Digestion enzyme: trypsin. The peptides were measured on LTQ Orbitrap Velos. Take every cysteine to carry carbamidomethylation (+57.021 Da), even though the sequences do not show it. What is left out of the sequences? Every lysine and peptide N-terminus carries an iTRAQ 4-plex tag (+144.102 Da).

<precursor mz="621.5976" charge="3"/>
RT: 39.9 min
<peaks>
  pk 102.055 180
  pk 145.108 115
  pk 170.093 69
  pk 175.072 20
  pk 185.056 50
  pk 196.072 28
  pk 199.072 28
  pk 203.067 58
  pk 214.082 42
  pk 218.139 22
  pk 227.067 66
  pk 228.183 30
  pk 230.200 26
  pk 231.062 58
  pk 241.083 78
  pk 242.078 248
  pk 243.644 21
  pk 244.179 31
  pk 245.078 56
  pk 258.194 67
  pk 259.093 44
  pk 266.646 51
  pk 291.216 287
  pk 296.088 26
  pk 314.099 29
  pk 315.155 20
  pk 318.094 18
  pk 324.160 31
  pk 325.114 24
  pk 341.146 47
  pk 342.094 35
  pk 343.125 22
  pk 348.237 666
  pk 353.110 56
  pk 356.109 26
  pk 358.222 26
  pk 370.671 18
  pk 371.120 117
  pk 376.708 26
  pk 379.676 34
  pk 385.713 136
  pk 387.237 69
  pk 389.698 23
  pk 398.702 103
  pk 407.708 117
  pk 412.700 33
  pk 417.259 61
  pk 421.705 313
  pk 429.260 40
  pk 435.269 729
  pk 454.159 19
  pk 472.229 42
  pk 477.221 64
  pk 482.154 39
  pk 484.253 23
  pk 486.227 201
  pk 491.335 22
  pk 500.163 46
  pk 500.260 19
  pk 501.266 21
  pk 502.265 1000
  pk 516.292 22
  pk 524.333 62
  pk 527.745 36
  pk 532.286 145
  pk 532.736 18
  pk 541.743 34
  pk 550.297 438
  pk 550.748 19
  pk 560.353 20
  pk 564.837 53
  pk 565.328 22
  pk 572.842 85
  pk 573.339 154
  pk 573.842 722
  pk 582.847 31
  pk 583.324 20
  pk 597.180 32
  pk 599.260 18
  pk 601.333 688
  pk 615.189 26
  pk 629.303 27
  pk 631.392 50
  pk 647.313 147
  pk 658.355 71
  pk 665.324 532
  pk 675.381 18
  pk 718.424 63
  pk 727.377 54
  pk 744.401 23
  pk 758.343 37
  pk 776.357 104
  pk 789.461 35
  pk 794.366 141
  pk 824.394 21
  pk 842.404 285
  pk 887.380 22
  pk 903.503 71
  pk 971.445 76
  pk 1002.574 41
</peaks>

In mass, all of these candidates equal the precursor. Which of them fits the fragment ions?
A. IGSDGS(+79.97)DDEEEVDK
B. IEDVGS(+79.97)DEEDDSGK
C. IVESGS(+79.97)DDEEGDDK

IEDVGS(+79.97)DEEDDSGK, choice B.

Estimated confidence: very strong
Identified fragments: 102.055 -> E immonium, 145.108 -> cleaved tag, 175.072 -> internal DS-CO, 185.056 -> internal DS-H2O, 203.067 -> internal DS, 218.139 -> y3^2+, 227.067 -> internal ED-H2O, 230.200 -> a1, 231.062 -> internal DD, 241.083 -> internal EE-H2O, 245.078 -> internal ED, 258.194 -> b1, 259.093 -> internal EE, 266.646 -> y4-H2O^2+, 291.216 -> y1, 318.094 -> internal DDS, 324.160 -> y5-H2O^2+, 348.237 -> y2, 387.237 -> b2, 417.259 -> y3-H2O, 435.269 -> y3, 484.253 -> b3-H2O, 502.265 -> b3, 532.286 -> y4-H2O, 550.297 -> y4, 573.339 -> a4, 583.324 -> b4-H2O, 601.333 -> b4, 647.313 -> y5-H2O, 658.355 -> b5, 665.324 -> y5, 727.377 -> b6-H3PO4, 776.357 -> y6-H2O, 794.366 -> y6, 842.404 -> b7-H3PO4, 971.445 -> b8-H3PO4